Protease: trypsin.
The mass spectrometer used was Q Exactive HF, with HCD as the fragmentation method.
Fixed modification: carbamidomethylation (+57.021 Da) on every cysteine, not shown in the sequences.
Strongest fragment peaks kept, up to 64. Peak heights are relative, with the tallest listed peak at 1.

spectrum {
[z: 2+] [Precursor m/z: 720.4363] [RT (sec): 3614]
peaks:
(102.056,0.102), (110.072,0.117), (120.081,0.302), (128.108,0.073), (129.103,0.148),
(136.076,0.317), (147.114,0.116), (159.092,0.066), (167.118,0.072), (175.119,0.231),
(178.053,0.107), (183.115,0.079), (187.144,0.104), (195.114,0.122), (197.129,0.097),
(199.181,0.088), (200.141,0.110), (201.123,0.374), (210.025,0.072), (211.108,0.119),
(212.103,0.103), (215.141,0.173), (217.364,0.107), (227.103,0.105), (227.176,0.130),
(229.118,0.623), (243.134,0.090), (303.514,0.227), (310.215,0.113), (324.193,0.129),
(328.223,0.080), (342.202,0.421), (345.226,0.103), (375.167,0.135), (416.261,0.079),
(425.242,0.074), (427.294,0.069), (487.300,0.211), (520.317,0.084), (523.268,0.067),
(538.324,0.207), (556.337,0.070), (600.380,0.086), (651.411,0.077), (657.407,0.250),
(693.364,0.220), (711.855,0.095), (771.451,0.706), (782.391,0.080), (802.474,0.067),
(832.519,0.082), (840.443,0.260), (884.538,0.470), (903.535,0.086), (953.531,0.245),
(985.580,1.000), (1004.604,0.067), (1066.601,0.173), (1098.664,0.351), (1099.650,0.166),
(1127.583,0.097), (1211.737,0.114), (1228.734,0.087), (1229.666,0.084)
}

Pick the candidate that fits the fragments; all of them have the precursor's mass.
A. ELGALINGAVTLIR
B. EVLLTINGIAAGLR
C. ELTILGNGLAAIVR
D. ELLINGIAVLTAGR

B

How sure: 99%
Labelled peaks:
a1	102.056
y1	175.119
internal-LT-CO	187.144
internal-LT-H2O	197.129
internal-LL-CO	199.181
a2	201.123
b2-H2O	211.108
internal-LT	215.141
internal-LL	227.176
b2	229.118
internal-LLT-H2O	310.215
b3-H2O	324.193
internal-LLT	328.223
b3	342.202
y3	345.226
y4	416.261
internal-VLLT	427.294
y5	487.300
b5-H2O	538.324
b5	556.337
y6	600.380
b6-H2O	651.411
y7	657.407
y8	771.451
y9	884.538
y10	985.580
y11	1098.664
y12	1211.737